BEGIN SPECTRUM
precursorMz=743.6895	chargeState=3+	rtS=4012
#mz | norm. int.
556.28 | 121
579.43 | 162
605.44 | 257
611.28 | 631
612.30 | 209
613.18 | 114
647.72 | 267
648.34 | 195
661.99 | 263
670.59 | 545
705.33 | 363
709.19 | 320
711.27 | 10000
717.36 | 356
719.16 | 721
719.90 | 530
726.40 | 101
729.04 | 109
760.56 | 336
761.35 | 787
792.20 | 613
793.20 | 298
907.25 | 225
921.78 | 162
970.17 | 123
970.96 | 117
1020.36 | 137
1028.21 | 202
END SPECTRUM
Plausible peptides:
#1 [+229.1629]-ALQS[+79.9663]PEHHIDPIYEDR (near certain, 99%)
Molecular formula: C92[13C]4H147N25[15N]O33P
Intensity explained: 75%
Bond coverage: 5 of 15
Protein's organism: Mus musculus
Neutral mass: 2228.047 Da
Order taken from the database: A1-S4, P5-E6, P11-R16
Peak annotations:
792.20	y6
907.25	y7
1020.36	y8
647.72	y10^2
709.19	b4
605.44	b8^2
661.99	b9^2
611.28	b4-98
670.59	b10-98^2
711.27	precursor-98^3
612.30	b4-98+i
793.20	y6+i

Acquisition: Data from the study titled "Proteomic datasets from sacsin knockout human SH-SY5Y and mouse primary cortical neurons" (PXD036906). Organism of origin: Mus musculus. Protease: trypsin. The method of fragmentation was CID. Low-resolution MS/MS; allow 0.5 m/z on fragment masses.